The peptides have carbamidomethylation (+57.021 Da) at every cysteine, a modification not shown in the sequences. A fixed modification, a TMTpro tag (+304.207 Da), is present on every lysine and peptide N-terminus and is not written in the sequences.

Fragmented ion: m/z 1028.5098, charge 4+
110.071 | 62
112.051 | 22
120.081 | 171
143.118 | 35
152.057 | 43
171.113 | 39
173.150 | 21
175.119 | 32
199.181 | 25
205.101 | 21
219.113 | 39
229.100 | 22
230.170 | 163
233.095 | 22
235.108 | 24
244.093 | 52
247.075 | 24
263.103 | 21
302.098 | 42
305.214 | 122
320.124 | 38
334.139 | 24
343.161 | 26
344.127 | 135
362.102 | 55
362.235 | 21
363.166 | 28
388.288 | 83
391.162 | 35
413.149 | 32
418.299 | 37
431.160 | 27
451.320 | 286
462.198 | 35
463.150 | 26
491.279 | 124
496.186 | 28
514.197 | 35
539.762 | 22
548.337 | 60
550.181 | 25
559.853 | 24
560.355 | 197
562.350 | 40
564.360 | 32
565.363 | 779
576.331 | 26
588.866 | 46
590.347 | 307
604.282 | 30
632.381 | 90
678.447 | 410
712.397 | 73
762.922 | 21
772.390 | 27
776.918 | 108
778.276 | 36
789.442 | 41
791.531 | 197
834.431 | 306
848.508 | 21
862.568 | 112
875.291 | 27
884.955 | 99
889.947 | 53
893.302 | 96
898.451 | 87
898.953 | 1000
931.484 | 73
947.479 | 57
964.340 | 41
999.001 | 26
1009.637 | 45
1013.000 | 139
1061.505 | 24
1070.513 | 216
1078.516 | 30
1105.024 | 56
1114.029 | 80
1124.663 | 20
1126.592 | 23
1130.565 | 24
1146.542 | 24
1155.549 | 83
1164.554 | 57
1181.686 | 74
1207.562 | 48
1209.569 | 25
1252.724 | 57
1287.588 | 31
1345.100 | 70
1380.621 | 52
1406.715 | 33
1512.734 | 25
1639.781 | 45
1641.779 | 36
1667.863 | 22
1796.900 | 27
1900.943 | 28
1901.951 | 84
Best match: GEVPKGSCEDEPMDSTMDDAVAGDFALINK, very strong
Modified residues: only the fixed ones
Chemical formula: C156[13C]21H283N37[15N]6O61S3
Mass error: +1.2 ppm
Taxon: Homo sapiens
Order not fixed by the main ion series: P4-K5, M17-D18
Assigned peaks:
120.081  immonium F
143.118  internal AV-CO
171.113  internal AV
205.101  internal TM-CO
219.113  internal FA
229.100  internal PM
233.095  internal TM
235.108  internal DF-CO
244.093  internal AGD
247.075  internal MD
263.103  internal DF
302.098  internal DDA
305.214  tag ion
320.124  internal GDF
334.139  internal DFA
343.161  internal VAGD
344.127  internal PMD
362.102  internal MDD
362.235  b1
391.162  internal AGDF
431.160  internal PMDS
451.320  y1
463.150  internal TMDD
491.279  b2
548.337  y2-NH3
560.355  b5^2
562.350  a3
565.363  y2
588.866  b6^2
590.347  b3
632.381  b7^2
678.447  y3
712.397  b8^2
776.918  b9^2
791.531  y4
834.431  b10^2
862.568  y5
889.947  b11-H2O^2
898.953  b11^2
947.479  b12^2
1009.637  y6
1013.000  b13^2
1061.505  b14-H2O^2
1070.513  b14^2
1105.024  b15-H2O^2
1114.029  b15^2
1124.663  y7
1155.549  b16-H2O^2
1164.554  b16^2
1181.686  y8
1252.724  y9
1287.588  b18^2
1345.100  b19^2
1380.621  b20^2
1667.863  b10
1796.900  b11

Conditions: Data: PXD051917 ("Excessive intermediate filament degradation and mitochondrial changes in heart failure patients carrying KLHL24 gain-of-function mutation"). The sample under study is from Homo sapiens. The peptides come from proteins digested with trypsin. MS2 spectra: HCD, acquired on Orbitrap Exploris 480.